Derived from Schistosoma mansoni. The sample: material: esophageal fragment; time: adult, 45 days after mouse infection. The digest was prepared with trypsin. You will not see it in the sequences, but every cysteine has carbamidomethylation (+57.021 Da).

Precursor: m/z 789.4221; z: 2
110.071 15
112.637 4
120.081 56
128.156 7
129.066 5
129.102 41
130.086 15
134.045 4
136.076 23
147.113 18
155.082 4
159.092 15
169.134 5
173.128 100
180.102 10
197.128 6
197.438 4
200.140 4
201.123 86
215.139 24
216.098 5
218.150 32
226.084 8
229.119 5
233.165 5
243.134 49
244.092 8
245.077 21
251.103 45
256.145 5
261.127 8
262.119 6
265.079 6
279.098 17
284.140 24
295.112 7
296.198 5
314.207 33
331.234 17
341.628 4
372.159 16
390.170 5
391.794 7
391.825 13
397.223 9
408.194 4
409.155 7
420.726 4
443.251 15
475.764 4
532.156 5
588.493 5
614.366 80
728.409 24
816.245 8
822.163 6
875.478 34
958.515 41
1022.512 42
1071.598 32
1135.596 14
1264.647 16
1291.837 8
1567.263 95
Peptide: SILEIM[+15.9949]FNPWIAK
Match probability: 99%
Molecular formula: C75H116N16O19S
Calculated mass: 1576.8323 Da
Precursor mass error: -1.7 ppm
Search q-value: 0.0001
From protein: Putative nadh-ubiquinone oxidoreductase 42 kD subunit (G4VN60)
Position in protein: 392-404
Observed mass: 1576.830 Da
Peak assignments: Imm-F (120.081), y1-H2O (129.102), y1-NH3 (130.086), y1 (147.113), Imm-W (159.092), a2 (173.128), y2-H2O (200.140), b2 (201.123), int. LE-CO (215.139), y2 (218.150), int. LE (243.134), int. PW-CO (256.145), int. IM[+15.9949] (261.127), int. FN (262.119), int. PW (284.140), int. M[+15.9949]F (295.112), b3-H2O (296.198), b3 (314.207), y3 (331.234), int. EIM[+15.9949]-H2O (372.159), int. EIM[+15.9949] (390.170), int. PWI (397.223), int. IM[+15.9949]F (408.194), int. M[+15.9949]FN (409.155), b4 (443.251), y5 (614.366), y6 (728.409), y7 (875.478), y8-CH4SO (958.515), y8 (1022.512), y9-CH4SO (1071.598), y9 (1135.596), y10 (1264.647)